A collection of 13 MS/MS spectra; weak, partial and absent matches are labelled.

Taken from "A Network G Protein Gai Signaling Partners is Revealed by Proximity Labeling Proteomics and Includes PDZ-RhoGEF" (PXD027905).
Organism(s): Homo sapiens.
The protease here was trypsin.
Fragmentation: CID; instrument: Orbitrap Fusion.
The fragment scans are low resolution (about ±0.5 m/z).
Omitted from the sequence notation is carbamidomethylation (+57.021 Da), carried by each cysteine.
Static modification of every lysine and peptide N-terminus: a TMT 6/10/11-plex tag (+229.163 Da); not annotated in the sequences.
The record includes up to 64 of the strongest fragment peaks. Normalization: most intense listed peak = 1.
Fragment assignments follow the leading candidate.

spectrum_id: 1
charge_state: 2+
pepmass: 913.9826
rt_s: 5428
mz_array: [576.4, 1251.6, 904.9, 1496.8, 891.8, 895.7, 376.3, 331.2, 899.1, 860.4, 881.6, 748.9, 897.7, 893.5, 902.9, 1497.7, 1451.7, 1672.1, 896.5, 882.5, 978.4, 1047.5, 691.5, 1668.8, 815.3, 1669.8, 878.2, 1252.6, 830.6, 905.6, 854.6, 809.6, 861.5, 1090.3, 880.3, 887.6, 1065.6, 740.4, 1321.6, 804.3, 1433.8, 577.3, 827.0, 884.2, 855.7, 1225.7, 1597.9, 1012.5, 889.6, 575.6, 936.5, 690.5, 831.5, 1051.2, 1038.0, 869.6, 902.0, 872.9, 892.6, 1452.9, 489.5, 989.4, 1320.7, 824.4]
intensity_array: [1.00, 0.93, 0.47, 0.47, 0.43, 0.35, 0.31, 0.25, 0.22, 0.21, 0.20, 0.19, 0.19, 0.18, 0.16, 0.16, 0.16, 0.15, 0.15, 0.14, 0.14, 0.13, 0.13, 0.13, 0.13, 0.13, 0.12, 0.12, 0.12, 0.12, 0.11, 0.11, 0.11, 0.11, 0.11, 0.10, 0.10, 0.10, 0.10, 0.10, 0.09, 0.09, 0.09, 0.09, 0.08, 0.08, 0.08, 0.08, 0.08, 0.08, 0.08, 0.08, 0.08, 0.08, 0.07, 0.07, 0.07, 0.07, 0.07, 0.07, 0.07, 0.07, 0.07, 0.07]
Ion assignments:
376.3 y(1)
489.5 y(2)
576.4 y(3)
691.5 y(4)
978.4 y(7)
1065.6 y(8)
1225.7 y(9)
1496.8 y(12)
748.9 y(12) 2+
331.2 b(1)
936.5 b(7)
1251.6 b(10)
1451.7 b(12)
1320.7 b(11)-H2O
1433.8 b(12)-H2O
904.9 precursor-H2O 2+
577.3 y(3) isotope
1252.6 b(10) isotope
1452.9 b(12) isotope
1497.7 y(12) isotope
Rank 1: TPSSCSSSLDSIK (very high, 99%)
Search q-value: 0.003

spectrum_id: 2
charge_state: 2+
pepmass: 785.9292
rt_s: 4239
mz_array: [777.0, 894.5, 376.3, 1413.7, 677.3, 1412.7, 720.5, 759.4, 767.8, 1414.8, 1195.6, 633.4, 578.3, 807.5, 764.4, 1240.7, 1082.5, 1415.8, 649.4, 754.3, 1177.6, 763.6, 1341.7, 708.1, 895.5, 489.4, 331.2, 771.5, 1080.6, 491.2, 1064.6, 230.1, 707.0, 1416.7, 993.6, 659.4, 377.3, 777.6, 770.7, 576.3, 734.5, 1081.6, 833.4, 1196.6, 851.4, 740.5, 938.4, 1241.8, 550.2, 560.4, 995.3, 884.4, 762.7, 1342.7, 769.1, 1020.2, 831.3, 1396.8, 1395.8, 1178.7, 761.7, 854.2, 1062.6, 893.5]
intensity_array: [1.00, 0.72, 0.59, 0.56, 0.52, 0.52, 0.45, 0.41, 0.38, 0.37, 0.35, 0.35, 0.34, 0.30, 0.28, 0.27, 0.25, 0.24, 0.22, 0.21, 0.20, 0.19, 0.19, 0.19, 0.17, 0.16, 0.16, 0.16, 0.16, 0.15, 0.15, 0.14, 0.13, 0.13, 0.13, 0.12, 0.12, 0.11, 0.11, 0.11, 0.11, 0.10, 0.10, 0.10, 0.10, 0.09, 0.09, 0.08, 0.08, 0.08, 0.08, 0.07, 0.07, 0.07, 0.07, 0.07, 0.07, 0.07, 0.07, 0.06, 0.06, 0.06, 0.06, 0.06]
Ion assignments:
376.3 y(1)
489.4 y(2)
576.3 y(3)
633.4 y(4)
720.5 y(5)
807.5 y(6)
894.5 y(7)
993.6 y(8)
1080.6 y(9)
1240.7 y(10)
331.2 b(1)
491.2 b(2)
578.3 b(3)
677.3 b(4)
764.4 b(5)
851.4 b(6)
938.4 b(7)
1082.5 b(9)
1195.6 b(10)
1062.6 y(9)-H2O
560.4 b(3)-H2O
659.4 b(4)-H2O
833.4 b(6)-H2O
1064.6 b(9)-H2O
1177.6 b(10)-H2O
550.2 a(3)
649.4 a(4)
777.0 precursor-H2O 2+
377.3 y(1) isotope
895.5 y(7) isotope
1081.6 y(9) isotope
1178.7 b(10)-H2O isotope
1196.6 b(10) isotope
1241.8 y(10) isotope
Rank 1: TCSVSSSGSIK (very high, 99%)
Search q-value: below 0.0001

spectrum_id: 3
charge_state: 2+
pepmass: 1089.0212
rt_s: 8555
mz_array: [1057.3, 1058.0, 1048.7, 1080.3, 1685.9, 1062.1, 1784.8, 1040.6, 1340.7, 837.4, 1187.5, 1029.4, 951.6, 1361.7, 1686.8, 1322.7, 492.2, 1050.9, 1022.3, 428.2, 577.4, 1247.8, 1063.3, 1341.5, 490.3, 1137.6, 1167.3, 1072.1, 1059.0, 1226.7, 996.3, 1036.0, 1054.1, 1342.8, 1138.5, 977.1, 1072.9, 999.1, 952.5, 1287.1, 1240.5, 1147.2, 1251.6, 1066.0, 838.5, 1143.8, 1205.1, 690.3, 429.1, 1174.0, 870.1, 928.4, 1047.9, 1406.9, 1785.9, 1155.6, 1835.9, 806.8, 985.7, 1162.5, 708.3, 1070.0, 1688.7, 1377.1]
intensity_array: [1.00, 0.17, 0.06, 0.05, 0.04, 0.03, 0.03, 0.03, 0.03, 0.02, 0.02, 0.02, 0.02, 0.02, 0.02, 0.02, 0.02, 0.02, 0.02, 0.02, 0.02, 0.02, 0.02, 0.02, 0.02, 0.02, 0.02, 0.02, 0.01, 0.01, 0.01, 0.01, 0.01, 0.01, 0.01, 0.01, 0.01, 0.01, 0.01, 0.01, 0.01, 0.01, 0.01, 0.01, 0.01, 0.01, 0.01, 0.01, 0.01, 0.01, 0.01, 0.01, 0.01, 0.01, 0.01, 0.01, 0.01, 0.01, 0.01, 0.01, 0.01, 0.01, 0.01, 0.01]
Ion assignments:
492.2 y(4)
1040.6 y(10)
1340.7 y(12)
951.6 b(6)
1322.7 b(10)
1685.9 b(13)
1784.8 b(14)
952.5 b(6) isotope
1341.5 y(12) isotope
1686.8 b(13) isotope
1785.9 b(14) isotope
Rank 1: LFSMENWGGATFDVAM(ox)R (high, 90%)
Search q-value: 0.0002

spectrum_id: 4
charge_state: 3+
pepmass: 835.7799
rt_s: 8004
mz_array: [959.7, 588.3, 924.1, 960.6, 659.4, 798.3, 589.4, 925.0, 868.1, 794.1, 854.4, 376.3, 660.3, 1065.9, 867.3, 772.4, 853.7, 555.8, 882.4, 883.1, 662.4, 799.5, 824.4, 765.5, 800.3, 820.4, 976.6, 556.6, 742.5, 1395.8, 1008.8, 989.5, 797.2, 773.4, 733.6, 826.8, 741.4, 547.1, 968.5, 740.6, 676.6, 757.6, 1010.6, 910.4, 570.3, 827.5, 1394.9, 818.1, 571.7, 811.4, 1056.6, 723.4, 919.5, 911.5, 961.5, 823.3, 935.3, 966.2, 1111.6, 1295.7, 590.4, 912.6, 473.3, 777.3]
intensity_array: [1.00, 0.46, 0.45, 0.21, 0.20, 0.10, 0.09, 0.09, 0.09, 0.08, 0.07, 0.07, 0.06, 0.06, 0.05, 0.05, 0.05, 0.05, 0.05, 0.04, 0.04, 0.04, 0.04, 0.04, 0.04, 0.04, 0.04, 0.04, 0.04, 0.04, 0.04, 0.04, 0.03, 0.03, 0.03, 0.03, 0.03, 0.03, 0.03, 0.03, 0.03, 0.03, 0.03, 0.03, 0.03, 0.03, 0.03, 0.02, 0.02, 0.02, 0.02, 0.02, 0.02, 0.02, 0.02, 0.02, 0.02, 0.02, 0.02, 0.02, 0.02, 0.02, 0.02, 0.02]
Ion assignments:
376.3 y(1)
588.3 y(3)
659.4 y(4)
772.4 y(5)
919.5 y(6)
976.6 y(7)
794.1 b(12) 2+
924.1 b(14) 2+
959.7 b(15) 2+
570.3 y(3)-H2O
589.4 y(3) isotope
660.3 y(4) isotope
773.4 y(5) isotope
Rank 1: HESAEIFVVCQGFLAPDK (high, 90%)
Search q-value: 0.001

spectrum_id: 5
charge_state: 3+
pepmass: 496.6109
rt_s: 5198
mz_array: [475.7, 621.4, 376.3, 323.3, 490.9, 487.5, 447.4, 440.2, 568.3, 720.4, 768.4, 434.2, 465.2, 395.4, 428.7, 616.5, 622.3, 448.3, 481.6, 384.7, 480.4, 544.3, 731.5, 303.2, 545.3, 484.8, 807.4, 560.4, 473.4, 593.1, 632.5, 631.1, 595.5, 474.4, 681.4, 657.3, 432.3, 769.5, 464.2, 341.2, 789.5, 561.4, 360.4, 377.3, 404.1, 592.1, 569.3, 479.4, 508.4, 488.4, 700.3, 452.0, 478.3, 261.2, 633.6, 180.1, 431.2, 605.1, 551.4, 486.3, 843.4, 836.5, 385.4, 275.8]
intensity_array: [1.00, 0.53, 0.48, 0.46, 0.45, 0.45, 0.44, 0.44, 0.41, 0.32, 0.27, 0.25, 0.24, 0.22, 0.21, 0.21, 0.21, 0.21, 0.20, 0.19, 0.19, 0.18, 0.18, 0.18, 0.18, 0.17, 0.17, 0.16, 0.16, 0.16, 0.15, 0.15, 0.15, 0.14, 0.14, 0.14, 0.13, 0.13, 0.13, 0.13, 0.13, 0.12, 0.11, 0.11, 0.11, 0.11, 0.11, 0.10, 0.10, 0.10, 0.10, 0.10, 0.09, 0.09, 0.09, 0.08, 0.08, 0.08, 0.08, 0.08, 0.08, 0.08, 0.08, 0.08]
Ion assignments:
303.2 y(2)
440.2 y(3)
568.3 y(4)
681.4 y(5)
341.2 y(5) 2+
768.4 y(6)
384.7 y(6) 2+
434.2 y(7) 2+
621.4 b(3)
720.4 b(4)
807.4 b(5)
789.5 b(5)-H2O
395.4 b(5)-H2O 2+
569.3 y(4) isotope
622.3 b(3) isotope
769.5 y(6) isotope
Rank 1: DYLVSLQHQR (very high, 99%)
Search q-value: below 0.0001

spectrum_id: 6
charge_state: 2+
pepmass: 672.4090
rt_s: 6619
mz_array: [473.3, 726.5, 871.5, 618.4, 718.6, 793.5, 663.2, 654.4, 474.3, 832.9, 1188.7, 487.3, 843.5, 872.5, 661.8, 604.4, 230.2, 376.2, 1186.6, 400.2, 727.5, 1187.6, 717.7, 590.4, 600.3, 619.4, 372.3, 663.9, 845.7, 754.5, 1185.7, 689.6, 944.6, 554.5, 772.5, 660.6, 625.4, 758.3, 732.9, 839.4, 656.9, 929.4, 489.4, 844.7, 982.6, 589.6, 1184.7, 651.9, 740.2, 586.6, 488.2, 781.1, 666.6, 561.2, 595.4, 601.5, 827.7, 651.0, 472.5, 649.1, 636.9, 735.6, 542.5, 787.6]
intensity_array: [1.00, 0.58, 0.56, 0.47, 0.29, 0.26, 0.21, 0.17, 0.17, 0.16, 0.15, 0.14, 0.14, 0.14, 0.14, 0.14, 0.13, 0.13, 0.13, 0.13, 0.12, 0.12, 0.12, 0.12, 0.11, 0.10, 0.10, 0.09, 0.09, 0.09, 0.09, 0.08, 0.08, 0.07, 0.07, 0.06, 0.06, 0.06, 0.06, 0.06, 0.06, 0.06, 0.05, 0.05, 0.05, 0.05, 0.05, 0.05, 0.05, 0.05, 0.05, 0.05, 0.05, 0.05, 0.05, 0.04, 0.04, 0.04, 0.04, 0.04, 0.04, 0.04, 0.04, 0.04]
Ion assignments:
376.2 y(1)
473.3 y(2)
726.5 y(5)
944.6 y(7)
400.2 b(2)
487.3 b(3)
618.4 b(4)
772.5 b(6)
871.5 b(7)
600.3 b(4)-H2O
372.3 a(2)
590.4 a(4)
843.5 a(7)
663.2 precursor-H2O 2+
474.3 y(2) isotope
488.2 b(3) isotope
619.4 b(4) isotope
727.5 y(5) isotope
872.5 b(7) isotope
Rank 1: GLSMPGVPK (very high, 98%)
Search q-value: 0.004

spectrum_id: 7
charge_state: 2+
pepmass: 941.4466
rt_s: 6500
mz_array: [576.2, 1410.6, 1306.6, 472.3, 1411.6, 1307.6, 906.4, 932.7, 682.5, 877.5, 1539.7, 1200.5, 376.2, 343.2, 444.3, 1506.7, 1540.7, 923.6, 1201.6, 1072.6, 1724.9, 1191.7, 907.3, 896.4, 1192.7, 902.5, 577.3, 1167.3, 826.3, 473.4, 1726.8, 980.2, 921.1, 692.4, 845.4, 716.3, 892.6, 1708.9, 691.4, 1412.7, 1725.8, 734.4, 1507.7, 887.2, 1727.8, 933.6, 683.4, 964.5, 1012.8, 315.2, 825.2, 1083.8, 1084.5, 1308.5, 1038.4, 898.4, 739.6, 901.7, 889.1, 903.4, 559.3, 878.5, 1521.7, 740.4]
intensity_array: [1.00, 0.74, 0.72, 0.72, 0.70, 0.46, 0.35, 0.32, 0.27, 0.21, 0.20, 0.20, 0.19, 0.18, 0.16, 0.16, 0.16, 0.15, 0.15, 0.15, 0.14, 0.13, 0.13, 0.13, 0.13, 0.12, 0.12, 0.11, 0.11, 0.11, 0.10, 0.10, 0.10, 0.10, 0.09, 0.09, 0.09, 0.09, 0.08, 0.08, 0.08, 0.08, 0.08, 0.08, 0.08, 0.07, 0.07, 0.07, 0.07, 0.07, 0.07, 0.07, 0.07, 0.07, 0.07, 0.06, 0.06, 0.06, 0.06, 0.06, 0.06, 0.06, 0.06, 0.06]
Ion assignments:
376.2 y(3)
576.2 y(5)
691.4 y(6)
980.2 y(8)
1200.5 y(10)
1410.6 y(12)
1539.7 y(13)
343.2 b(1)
472.3 b(2)
682.5 b(4)
739.6 b(5)
902.5 b(6)
1191.7 b(8)
1306.6 b(9)
1506.7 b(11)
559.3 y(5)-NH3
1521.7 y(13)-H2O
315.2 a(1)
444.3 a(2)
932.7 precursor-H2O 2+
473.4 b(2) isotope
577.3 y(5) isotope
683.4 b(4) isotope
903.4 b(6) isotope
1192.7 b(8) isotope
1201.6 y(10) isotope
1307.6 b(9) isotope
1411.6 y(12) isotope
1507.7 b(11) isotope
1540.7 y(13) isotope
Rank 1: IEPLGYCEDAESNR (very high, 99%)
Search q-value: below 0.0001

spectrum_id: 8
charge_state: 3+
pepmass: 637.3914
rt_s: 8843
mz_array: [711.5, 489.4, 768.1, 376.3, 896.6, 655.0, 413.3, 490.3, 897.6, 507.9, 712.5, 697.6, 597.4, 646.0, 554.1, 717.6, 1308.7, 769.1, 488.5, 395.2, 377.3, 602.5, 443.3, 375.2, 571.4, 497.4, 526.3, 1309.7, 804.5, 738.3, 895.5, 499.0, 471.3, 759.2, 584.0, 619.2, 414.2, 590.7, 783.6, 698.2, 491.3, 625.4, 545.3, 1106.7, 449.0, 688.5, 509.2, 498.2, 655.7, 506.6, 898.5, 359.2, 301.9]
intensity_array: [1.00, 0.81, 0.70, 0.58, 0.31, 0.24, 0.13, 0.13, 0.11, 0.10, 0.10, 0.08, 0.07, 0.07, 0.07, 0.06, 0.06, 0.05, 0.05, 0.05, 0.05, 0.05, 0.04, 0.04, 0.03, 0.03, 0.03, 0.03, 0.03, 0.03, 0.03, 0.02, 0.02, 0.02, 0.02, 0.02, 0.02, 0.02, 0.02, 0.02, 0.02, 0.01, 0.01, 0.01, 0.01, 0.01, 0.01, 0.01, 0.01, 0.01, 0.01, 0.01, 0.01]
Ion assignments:
376.3 y(1)
489.4 y(2)
602.5 y(3)
717.6 y(4)
804.5 y(5)
507.9 y(7) 2+
571.4 b(3)
896.6 b(6)
497.4 b(7) 2+
1106.7 b(8)
554.1 b(8) 2+
597.4 b(9) 2+
1308.7 b(10)
655.0 b(10) 2+
711.5 b(11) 2+
768.1 b(12) 2+
471.3 y(2)-H2O
499.0 y(7)-H2O 2+
488.5 b(7)-H2O 2+
646.0 b(10)-H2O 2+
377.3 y(1) isotope
490.3 y(2) isotope
897.6 b(6) isotope
1309.7 b(10) isotope
Rank 1: LDLPDLPLSDILK (very high, 99%)
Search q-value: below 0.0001

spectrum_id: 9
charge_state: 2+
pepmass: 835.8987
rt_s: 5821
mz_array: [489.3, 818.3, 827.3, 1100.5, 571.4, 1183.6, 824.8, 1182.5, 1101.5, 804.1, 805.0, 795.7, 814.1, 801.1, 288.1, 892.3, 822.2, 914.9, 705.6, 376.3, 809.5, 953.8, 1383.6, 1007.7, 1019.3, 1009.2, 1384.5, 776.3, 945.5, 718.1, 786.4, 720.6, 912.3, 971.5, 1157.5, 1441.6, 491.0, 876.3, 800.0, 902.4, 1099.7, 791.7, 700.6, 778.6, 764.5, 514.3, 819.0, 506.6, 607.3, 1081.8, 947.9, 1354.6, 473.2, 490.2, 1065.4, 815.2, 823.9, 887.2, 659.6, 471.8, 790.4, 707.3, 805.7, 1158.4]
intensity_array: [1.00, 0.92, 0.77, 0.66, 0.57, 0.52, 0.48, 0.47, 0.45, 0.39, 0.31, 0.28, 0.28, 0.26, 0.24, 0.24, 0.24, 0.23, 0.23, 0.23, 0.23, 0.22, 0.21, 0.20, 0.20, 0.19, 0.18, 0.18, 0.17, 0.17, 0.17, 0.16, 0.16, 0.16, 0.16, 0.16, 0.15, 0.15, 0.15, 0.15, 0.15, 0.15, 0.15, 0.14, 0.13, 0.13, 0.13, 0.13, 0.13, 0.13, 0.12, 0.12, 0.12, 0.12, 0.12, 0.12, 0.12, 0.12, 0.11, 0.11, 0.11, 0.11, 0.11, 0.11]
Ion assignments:
288.1 y(2)
514.3 y(4)
571.4 y(5)
1182.5 y(10)
1354.6 y(12)
489.3 b(3)
971.5 b(7)
1100.5 b(8)
1157.5 b(9)
1383.6 b(11)
827.3 precursor-H2O 2+
490.2 b(3) isotope
1101.5 b(8) isotope
1158.4 b(9) isotope
1384.5 b(11) isotope
Rank 1: SGDYSTMEGPELR (very high, 99%)
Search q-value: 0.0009

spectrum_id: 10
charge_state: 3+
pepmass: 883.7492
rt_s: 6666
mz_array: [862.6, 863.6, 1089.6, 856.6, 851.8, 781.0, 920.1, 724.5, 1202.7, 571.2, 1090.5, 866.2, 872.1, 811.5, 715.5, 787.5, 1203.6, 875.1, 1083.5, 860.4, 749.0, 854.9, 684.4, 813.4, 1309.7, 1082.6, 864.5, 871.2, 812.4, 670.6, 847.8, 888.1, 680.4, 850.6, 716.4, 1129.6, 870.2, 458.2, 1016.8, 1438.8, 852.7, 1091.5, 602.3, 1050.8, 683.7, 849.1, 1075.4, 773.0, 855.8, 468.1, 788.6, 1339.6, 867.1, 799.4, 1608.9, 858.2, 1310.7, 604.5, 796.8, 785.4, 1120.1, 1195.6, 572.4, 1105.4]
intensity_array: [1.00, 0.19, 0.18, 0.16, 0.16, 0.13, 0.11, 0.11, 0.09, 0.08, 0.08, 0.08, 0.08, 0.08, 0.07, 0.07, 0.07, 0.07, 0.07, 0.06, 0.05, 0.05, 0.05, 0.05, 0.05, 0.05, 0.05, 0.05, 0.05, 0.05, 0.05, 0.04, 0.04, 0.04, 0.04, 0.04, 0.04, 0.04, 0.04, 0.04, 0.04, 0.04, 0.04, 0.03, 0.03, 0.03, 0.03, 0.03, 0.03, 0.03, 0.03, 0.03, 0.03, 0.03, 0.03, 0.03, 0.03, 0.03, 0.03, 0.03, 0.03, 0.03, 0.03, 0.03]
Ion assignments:
680.4 y(6)
811.5 y(7)
1089.6 y(9)
1202.7 y(10)
1339.6 y(11)
670.6 y(11) 2+
787.5 b(7)
724.5 b(13) 2+
781.0 b(14) 2+
862.6 b(15) 2+
920.1 b(16) 2+
788.6 b(7) isotope
812.4 y(7) isotope
1090.5 y(9) isotope
1203.6 y(10) isotope
Rank 1: TATVGGAM(ox)MGSTHIYDMSTVMSR (low, 45%); alternatively TATVGGAMM(ox)GSTHIYDMSTVMSR (low, 40%)
These differ only in where the modification sits.

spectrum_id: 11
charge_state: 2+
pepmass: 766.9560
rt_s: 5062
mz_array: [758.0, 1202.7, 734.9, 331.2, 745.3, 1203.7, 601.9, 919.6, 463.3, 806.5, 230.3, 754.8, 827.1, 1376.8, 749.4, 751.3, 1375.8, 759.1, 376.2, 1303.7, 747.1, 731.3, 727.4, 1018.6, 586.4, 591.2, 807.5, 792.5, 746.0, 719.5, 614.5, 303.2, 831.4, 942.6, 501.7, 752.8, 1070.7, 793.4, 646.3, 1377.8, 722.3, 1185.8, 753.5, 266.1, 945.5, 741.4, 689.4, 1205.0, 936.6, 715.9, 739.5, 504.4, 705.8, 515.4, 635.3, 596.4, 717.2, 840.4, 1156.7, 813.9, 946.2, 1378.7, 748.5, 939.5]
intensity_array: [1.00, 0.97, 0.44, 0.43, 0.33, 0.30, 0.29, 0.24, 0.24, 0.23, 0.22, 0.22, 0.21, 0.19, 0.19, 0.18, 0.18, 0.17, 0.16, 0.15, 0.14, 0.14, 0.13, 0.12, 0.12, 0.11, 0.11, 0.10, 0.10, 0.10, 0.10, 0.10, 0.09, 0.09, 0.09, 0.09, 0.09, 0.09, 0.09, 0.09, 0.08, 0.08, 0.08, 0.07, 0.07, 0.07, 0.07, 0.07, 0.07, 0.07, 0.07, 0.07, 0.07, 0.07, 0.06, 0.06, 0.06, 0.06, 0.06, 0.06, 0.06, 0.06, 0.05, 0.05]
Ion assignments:
376.2 y(1)
463.3 y(2)
591.2 y(3)
719.5 y(4)
806.5 y(5)
919.6 y(6)
1018.6 y(7)
1202.7 y(9)
601.9 y(9) 2+
331.2 b(1)
515.4 b(3)
614.5 b(4)
727.4 b(5)
942.6 b(7)
1070.7 b(8)
1185.8 y(9)-NH3
596.4 b(4)-H2O
303.2 a(1)
586.4 a(4)
758.0 precursor-H2O 2+
807.5 y(5) isotope
1203.7 y(9) isotope
Rank 1: TPSVLSQQSK (very high, 99%)
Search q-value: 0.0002

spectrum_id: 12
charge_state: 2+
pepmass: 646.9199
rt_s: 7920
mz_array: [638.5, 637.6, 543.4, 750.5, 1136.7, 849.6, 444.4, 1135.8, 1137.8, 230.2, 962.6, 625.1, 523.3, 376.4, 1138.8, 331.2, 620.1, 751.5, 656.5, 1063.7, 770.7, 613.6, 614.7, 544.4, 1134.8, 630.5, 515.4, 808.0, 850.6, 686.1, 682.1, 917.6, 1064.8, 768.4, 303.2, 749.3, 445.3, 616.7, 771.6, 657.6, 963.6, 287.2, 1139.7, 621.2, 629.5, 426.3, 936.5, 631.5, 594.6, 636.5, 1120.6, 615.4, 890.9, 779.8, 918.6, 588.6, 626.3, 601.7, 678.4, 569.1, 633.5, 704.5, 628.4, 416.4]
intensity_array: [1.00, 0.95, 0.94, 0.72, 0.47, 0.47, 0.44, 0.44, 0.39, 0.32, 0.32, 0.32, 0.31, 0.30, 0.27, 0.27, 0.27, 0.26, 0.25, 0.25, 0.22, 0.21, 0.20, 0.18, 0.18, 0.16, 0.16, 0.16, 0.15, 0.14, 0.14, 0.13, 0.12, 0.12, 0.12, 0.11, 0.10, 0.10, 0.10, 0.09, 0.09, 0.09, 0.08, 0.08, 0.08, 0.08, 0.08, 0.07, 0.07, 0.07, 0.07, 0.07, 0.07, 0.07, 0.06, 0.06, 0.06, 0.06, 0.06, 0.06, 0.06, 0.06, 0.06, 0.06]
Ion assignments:
376.4 y(1)
523.3 y(2)
750.5 y(4)
849.6 y(5)
962.6 y(6)
331.2 b(1)
444.4 b(2)
543.4 b(3)
656.5 b(4)
770.7 b(5)
917.6 b(6)
426.3 b(2)-H2O
303.2 a(1)
416.4 a(2)
515.4 a(3)
628.4 a(4)
445.3 b(2) isotope
544.4 b(3) isotope
657.6 b(4) isotope
751.5 y(4) isotope
771.6 b(5) isotope
850.6 y(5) isotope
918.6 b(6) isotope
963.6 y(6) isotope
Rank 1: TLVLNFK (very high, 99%)
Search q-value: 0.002

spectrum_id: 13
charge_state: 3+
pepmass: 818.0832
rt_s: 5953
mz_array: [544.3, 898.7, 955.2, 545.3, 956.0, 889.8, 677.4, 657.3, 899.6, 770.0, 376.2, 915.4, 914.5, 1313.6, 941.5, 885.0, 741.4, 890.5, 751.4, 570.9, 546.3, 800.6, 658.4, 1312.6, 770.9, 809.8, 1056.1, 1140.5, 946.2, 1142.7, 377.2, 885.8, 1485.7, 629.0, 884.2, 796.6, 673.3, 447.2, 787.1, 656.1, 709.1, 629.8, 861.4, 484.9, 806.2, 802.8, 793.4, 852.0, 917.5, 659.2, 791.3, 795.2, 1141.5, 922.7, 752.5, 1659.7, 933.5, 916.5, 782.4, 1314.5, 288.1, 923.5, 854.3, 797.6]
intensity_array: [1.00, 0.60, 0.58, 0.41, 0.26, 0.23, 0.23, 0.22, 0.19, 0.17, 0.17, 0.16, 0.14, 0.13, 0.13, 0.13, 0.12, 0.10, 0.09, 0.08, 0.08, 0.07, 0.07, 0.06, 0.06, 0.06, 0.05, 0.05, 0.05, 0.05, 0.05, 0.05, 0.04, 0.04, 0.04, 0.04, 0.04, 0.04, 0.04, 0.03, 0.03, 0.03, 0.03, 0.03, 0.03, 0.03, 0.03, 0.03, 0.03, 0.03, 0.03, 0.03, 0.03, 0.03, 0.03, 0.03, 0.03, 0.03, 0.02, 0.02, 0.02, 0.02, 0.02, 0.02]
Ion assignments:
376.2 y(1)
447.2 y(2)
544.3 y(3)
484.9 y(7) 2+
570.9 y(9) 2+
770.0 y(13) 2+
751.4 b(5)
914.5 b(6)
898.7 b(15) 2+
955.2 b(16) 2+
889.8 b(15)-H2O 2+ or b(15)-NH3 2+
377.2 y(1) isotope
545.3 y(3) isotope
752.5 b(5) isotope
Rank 1: IASSYYPEGDGDSSHLPAK (very high, 99%)
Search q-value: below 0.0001